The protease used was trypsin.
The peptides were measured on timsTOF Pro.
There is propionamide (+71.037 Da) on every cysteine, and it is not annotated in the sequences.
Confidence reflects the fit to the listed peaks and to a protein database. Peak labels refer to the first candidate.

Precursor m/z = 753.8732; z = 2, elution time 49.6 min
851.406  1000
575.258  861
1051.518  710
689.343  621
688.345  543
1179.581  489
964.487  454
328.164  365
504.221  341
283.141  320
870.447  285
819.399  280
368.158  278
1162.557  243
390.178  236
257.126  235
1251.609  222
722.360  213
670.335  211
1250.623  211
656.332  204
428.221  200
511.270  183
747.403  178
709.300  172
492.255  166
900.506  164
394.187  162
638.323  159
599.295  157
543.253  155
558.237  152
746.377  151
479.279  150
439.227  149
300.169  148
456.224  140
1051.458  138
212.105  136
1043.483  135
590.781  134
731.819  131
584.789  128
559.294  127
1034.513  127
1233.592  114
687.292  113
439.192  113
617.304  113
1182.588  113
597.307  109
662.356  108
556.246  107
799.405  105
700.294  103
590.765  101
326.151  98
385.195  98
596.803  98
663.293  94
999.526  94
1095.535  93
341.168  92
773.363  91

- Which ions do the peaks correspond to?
  390.178 is y3; 504.221 is y4; 575.258 is y5; 688.345 is y6; 851.406 is y7; 964.487 is y8; 1051.518 is y9; 1179.581 is y10; 1250.623 is y11; 257.126 is b4; 328.164 is b5; 456.224 is b6; 543.253 is b7; 656.332 is b8; 819.399 is b9; 558.237 is y5-NH3; 1034.513 is y9-NH3; 1162.557 is y10-NH3; 1233.592 is y11-NH3; 617.304 is y11-NH3++; 439.192 is b6-NH3; 638.323 is b8-H2O; 300.169 is a5; 394.187 is int ANHA

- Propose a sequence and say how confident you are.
  GGAAAQSLYIANHAY
Confidence: 99%

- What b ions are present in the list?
  b4, b5, b6, b7, b8 and b9.